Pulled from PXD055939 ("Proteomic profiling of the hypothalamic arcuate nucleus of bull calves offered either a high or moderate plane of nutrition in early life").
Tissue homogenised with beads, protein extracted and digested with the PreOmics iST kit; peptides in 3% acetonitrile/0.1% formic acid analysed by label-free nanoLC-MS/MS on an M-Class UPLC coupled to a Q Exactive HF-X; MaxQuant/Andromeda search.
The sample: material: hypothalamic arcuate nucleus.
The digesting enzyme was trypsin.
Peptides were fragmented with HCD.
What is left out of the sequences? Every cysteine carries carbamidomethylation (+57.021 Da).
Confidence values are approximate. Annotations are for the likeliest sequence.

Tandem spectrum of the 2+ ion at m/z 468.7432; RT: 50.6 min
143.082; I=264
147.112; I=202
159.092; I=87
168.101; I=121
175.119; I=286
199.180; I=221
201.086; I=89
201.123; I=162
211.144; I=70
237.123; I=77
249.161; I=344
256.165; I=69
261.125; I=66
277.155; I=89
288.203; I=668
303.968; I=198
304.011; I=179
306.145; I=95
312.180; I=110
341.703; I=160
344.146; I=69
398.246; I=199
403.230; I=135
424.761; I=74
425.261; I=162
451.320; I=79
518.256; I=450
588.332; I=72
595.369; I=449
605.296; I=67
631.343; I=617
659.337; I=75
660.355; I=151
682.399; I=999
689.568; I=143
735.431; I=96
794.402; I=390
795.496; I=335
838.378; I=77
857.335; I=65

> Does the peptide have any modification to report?
Negative.

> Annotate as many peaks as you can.
143.08 is b2, 175.12 is y1, 288.20 is y2, 306.15 is b3, 344.15 is int. LDD, 403.23 is y3, 518.26 is y4, 631.34 is y5, 794.40 is y6

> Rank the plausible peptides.
AAYLDDLR
How sure: almost certain, 99%
Probably co-isolated: AALSGLLHR (2+, m/z 469.28): 256.17 is b3, 312.18 is y2, 425.26 is y3, 595.37 is y5, 682.40 is y6